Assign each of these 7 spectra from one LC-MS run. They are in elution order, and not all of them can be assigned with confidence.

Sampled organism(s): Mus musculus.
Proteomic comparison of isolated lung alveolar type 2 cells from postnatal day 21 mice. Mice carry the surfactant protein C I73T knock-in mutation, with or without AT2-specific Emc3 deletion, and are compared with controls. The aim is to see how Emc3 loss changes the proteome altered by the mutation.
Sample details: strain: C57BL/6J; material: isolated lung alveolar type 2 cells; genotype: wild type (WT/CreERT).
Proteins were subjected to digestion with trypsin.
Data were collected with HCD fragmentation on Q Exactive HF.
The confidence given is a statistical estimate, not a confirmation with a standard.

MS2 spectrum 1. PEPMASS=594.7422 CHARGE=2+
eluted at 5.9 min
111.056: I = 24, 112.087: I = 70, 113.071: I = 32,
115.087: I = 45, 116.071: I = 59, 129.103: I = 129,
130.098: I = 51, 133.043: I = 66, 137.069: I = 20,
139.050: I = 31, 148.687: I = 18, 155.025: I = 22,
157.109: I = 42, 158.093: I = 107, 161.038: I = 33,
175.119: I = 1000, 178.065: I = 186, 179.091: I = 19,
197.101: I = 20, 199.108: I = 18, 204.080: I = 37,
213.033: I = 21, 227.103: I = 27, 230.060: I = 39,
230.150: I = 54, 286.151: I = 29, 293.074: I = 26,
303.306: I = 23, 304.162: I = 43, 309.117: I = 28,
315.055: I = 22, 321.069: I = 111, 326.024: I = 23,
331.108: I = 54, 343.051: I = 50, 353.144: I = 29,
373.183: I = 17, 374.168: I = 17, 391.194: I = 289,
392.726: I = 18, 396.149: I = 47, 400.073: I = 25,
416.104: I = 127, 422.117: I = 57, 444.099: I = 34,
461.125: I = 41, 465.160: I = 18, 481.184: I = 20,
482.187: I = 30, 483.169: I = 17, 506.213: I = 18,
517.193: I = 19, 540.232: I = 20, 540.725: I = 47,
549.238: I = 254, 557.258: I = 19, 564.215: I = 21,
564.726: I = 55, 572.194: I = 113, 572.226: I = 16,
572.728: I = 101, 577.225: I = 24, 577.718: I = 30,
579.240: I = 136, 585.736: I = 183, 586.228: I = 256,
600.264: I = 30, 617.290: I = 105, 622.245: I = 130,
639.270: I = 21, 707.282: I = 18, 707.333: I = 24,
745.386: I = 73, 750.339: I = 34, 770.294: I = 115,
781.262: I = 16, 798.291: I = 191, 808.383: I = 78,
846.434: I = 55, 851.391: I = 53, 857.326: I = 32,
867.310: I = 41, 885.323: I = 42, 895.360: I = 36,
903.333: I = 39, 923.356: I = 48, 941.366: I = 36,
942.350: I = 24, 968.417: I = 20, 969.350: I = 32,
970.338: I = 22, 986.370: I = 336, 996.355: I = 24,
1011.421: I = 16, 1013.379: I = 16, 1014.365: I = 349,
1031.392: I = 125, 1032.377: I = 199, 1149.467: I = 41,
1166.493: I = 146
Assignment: no confident match

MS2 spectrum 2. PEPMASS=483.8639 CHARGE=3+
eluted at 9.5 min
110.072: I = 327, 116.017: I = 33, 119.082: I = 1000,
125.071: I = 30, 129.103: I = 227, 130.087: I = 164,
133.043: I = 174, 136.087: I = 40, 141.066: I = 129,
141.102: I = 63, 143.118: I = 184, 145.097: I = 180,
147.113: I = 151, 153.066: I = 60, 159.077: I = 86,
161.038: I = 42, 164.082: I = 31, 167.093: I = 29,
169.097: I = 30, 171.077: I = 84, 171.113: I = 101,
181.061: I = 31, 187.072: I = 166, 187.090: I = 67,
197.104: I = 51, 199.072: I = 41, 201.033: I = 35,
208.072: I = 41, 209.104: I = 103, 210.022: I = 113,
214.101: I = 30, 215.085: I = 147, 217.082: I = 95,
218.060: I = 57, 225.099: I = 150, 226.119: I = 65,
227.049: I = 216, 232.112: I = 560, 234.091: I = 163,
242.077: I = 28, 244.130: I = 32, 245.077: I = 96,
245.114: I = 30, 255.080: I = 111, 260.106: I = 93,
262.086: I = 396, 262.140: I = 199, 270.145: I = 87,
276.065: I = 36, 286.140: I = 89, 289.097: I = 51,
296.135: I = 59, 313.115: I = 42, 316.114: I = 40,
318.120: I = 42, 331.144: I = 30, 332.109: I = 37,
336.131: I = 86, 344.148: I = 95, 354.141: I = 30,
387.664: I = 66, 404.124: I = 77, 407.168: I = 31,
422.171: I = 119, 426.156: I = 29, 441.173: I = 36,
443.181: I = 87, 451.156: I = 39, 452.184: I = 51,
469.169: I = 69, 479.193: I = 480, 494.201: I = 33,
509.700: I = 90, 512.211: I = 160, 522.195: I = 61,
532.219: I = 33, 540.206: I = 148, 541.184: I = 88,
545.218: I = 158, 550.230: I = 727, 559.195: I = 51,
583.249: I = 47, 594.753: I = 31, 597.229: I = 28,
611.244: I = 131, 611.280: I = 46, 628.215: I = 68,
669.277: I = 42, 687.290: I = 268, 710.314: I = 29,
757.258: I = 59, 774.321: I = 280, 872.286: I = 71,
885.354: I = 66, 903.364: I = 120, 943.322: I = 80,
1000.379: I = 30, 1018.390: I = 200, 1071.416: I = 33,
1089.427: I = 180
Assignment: TC[+57.0215]VADESHGGC[+57.0215]EK
Conf.: moderate
Peaks accounted for:
| m/z | ion |
|---|---|
| 110.07 | imm. H |
| 129.10 | y1-H2O |
| 130.09 | y1-NH3 |
| 133.04 | imm. C(cam) |
| 147.11 | y1 |
| 234.09 | a2 |
| 262.09 | b2 |
| 286.14 | internal VAD |
| 316.11 | internal ADE |
| 331.14 | internal C[+57.0215]VA |
| 332.11 | internal DES |
| 336.13 | internal ESH-H2O |
| 344.15 | y6++ |
| 354.14 | internal ESH |
| 387.66 | y7++ |
| 404.12 | internal GGC[+57.0215]E |
| 443.18 | y8-H2O++ |
| 452.18 | y8++ |
| 469.17 | internal DESH |
| 479.19 | b9++ |
| 509.70 | y9++ |
| 532.22 | y5-H2O |
| 545.22 | y10++ |
| 550.23 | y5 |
| 594.75 | y11++ |
| 669.28 | y6-H2O |
| 687.29 | y6 |
| 774.32 | y7 |
| 885.35 | y8-H2O |
| 903.36 | y8 |
| 1000.38 | y9-H2O |
| 1018.39 | y9 |
| 1071.42 | y10-H2O |
| 1089.43 | y10 |

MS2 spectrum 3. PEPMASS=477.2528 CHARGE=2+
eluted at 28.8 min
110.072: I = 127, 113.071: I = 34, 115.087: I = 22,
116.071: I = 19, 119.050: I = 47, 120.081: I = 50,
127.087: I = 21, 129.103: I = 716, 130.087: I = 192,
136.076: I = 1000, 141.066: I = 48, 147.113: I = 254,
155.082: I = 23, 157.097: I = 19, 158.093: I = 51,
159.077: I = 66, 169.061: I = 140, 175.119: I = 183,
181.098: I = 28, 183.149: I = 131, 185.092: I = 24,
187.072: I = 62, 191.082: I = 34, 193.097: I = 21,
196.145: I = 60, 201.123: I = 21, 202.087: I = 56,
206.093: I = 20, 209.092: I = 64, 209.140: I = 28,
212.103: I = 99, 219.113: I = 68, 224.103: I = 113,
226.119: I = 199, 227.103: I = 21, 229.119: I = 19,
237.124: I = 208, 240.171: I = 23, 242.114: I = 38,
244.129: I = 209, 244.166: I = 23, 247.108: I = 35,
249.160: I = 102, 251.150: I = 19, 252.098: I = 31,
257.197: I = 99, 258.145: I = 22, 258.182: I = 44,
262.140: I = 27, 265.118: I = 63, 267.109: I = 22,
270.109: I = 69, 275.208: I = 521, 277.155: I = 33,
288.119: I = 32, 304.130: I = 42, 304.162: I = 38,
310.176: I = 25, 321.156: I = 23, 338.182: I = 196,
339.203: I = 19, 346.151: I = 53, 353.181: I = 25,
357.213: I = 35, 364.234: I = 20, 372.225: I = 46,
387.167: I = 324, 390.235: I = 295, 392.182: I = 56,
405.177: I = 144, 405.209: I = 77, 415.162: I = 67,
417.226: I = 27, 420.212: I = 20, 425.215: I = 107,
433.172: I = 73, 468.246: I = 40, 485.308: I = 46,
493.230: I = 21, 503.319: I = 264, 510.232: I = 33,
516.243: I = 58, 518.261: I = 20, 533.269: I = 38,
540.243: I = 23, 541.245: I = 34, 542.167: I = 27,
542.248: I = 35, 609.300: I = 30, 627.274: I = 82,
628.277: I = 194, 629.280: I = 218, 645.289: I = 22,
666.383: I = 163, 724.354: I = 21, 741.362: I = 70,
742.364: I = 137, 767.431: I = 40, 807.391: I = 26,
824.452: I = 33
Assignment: EGTYIDKK
Conf.: very high
Peaks accounted for:
| m/z | ion |
|---|---|
| 129.10 | y1-H2O |
| 130.09 | y1-NH3 |
| 136.08 | imm. Y |
| 147.11 | y1 |
| 159.08 | a2 |
| 169.06 | b2-H2O |
| 187.07 | b2 |
| 257.20 | y2-H2O |
| 258.18 | y2-NH3 |
| 270.11 | b3-H2O |
| 275.21 | y2 |
| 288.12 | b3 |
| 357.21 | internal IDK |
| 372.23 | y3-H2O |
| 390.24 | y3 |
| 392.18 | internal YID |
| 433.17 | b4-H2O |
| 468.25 | p-H2O++ |
| 485.31 | y4-H2O |
| 493.23 | internal TYID |
| 503.32 | y4 |
| 666.38 | y5 |
| 767.43 | y6 |
| 807.39 | b7 |
| 824.45 | y7 |

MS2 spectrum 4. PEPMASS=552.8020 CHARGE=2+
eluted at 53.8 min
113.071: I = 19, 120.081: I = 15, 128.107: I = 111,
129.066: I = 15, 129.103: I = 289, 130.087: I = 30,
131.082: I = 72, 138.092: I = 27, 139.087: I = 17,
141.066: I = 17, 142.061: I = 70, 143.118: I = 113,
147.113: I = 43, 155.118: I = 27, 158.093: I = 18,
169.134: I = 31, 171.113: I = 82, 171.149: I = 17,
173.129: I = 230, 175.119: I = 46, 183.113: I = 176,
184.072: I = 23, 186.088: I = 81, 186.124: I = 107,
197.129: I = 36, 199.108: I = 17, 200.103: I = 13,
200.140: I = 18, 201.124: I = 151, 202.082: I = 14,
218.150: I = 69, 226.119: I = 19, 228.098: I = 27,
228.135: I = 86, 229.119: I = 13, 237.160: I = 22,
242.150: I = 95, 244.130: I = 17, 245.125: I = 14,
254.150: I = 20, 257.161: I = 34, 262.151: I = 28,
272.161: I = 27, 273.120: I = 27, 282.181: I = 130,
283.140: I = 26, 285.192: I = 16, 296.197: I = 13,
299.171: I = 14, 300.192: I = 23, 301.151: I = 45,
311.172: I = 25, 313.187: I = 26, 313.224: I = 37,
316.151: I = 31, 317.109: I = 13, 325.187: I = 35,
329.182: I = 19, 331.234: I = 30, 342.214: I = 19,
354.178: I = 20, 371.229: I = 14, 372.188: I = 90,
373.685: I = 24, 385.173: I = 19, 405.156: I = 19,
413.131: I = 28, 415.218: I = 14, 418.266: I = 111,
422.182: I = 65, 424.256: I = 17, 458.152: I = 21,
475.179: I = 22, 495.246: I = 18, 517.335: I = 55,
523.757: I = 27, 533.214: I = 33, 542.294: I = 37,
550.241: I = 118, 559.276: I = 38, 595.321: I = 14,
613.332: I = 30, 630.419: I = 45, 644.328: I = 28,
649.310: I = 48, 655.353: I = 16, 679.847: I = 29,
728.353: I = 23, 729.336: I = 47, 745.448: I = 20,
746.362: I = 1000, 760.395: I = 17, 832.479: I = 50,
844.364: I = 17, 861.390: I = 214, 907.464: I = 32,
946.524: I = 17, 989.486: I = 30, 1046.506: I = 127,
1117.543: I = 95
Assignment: [+57.0215]-TNSDLVSLAK
Conf.: low
Peaks accounted for:
| m/z | ion |
|---|---|
| 129.10 | y1-H2O |
| 130.09 | y1-NH3 |
| 131.08 | a1 |
| 147.11 | y1 |
| 200.14 | y2-H2O |
| 201.12 | y2-NH3 |
| 218.15 | y2 |
| 245.13 | a2 |
| 273.12 | b2 |
| 313.22 | y3-H2O |
| 331.23 | y3 |
| 418.27 | y4 |
| 458.15 | b4-NH3 |
| 475.18 | b4 |
| 517.34 | y5 |
| 630.42 | y6 |
| 745.45 | y7 |
| 832.48 | y8 |
| 946.52 | y9 |

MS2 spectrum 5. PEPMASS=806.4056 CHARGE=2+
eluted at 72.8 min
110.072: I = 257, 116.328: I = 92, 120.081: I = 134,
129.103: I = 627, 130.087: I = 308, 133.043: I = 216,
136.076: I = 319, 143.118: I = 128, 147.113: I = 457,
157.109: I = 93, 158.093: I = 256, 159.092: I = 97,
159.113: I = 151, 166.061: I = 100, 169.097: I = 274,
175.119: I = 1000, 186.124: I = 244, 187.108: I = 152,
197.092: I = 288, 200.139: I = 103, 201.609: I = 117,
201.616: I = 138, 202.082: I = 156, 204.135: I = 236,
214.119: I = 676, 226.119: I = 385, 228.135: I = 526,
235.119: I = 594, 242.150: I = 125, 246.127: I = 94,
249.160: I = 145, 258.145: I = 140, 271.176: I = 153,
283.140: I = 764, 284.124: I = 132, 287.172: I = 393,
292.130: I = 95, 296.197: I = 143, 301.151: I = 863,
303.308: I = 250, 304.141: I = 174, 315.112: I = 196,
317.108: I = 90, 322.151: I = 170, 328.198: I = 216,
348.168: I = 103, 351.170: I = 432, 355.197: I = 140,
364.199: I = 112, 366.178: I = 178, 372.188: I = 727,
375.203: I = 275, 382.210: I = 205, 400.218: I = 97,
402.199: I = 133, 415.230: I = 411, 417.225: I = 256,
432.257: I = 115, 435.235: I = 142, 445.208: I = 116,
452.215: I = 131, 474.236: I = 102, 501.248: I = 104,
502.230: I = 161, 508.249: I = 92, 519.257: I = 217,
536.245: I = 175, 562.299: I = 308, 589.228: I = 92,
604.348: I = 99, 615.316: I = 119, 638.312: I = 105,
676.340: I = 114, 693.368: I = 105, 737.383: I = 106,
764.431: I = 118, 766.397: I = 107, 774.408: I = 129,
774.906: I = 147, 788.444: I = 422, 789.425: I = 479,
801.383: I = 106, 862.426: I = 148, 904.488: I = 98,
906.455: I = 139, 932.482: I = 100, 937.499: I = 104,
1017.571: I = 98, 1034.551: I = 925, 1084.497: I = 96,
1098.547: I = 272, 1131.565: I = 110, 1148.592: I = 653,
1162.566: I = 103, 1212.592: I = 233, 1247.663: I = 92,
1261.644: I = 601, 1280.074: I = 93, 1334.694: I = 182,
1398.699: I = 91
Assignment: VNSVNPTVVLTDM[+15.9949]GK with a sodium ion in place of a proton (+21.982 Da) (unlocalised)
Conf.: high
Peaks accounted for:
| m/z | ion |
|---|---|
| 129.10 | y1-H2O |
| 130.09 | y1-NH3 |
| 147.11 | y1 |
| 186.12 | a2 |
| 187.11 | y2-NH3 |
| 197.09 | b2-NH3 |
| 204.14 | y2 |
| 214.12 | b2 |
| 283.14 | b3-H2O |
| 284.12 | b3-NH3 |
| 287.17 | y3-CH4SO |
| 301.15 | b3 |
| 351.17 | y3 |
| 382.21 | b4-H2O |
| 400.22 | b4 |
| 501.25 | y9++ |
| 589.23 | y5 |
| 638.31 | y6-CH4SO |
| 737.38 | y7-CH4SO |
| 774.41 | p-CH4SO++ |
| 774.91 | p-CH4SO++ 13C |
| 801.38 | y7 |
| 937.50 | y9-CH4SO |
| 1034.55 | y10-CH4SO |
| 1098.55 | y10 |
| 1148.59 | y11-CH4SO |
| 1212.59 | y11 |
| 1247.66 | y12-CH4SO |
| 1261.64 | b12 |
| 1334.69 | y13-CH4SO |
| 1398.70 | y13 |

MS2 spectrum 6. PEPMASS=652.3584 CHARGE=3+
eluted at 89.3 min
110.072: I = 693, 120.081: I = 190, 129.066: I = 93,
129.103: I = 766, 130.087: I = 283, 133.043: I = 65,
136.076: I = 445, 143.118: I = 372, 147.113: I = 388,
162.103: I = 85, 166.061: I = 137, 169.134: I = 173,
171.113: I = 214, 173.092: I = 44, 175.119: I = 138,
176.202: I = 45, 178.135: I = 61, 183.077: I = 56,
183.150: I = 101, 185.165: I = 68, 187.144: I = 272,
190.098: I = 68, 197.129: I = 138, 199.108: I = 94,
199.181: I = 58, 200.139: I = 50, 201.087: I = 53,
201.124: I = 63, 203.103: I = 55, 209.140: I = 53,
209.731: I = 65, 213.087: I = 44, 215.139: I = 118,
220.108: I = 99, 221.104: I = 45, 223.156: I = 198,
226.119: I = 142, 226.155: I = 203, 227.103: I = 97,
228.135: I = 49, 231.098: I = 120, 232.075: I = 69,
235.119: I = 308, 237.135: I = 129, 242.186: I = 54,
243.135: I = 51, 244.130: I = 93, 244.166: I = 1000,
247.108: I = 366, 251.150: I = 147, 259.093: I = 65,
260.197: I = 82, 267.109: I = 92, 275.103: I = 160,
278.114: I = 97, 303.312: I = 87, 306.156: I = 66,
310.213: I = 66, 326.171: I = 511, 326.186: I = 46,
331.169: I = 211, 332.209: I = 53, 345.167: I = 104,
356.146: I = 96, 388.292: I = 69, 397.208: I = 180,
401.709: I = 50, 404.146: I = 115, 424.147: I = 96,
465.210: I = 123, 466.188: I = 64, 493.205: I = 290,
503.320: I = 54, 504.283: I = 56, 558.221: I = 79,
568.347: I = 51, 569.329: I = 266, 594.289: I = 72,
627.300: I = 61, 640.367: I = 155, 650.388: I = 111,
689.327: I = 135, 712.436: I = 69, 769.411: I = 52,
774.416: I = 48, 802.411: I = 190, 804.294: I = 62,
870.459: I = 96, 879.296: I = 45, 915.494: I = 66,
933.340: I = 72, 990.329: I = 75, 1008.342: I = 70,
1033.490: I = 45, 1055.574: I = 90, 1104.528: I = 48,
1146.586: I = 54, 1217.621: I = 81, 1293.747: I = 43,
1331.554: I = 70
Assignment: KHMVFLGGAVLADIMKD[-18.0106]K
Conf.: low
Peaks accounted for:
| m/z | ion |
|---|---|
| 110.07 | imm. H |
| 120.08 | imm. F |
| 129.10 | y1-H2O |
| 130.09 | y1-NH3 |
| 147.11 | y1 |
| 190.10 | b3-H2O++ |
| 199.11 | b3++ |
| 226.12 | y2-H2O |
| 227.10 | y2-NH3 |
| 243.14 | y4-H2O++ |
| 244.13 | y2 |
| 397.21 | b3 |
| 401.71 | y7++ |
| 802.41 | y7 |
| 870.46 | b8 |
| 915.49 | y8 |

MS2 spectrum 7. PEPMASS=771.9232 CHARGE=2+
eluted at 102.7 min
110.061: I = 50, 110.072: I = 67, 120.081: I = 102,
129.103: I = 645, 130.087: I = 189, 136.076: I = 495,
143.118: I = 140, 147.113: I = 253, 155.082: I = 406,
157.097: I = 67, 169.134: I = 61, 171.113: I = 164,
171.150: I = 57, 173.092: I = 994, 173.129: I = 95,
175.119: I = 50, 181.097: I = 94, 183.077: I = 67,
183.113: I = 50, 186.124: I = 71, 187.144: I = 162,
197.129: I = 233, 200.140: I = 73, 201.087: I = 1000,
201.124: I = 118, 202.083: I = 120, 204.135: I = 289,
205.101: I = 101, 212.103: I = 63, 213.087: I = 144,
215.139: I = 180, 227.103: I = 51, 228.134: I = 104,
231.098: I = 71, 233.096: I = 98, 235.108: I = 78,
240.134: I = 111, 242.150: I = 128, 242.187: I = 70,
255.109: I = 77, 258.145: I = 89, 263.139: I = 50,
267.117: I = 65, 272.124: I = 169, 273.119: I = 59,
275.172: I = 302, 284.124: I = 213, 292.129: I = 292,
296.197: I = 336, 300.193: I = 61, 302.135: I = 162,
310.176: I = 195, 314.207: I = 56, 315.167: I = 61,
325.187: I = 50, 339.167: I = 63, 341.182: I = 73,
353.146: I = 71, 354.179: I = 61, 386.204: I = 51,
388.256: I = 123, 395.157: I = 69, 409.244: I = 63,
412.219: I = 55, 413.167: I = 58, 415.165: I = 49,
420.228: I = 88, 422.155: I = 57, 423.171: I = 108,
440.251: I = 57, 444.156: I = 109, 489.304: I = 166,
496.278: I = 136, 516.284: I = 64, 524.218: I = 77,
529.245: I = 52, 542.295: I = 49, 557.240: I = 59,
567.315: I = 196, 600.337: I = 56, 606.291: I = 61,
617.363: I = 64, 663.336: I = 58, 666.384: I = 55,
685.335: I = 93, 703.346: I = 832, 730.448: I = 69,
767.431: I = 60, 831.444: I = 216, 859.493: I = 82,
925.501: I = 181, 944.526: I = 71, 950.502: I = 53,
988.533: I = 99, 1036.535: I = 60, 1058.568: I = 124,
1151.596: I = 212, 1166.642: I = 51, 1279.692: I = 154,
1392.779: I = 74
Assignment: VASNLNLKPGEC[+57.0215]LK
Conf.: very high
Peaks accounted for:
| m/z | ion |
|---|---|
| 129.10 | y1-H2O |
| 130.09 | y1-NH3 |
| 143.12 | a2 |
| 147.11 | y1 |
| 171.11 | b2 |
| 240.13 | b3-H2O |
| 242.19 | y2-H2O |
| 258.15 | b3 |
| 354.18 | b4-H2O |
| 420.23 | y3 |
| 606.29 | y5 |
| 685.34 | y6-H2O |
| 703.35 | y6 |
| 831.44 | y7 |
| 944.53 | y8 |
| 1058.57 | y9 |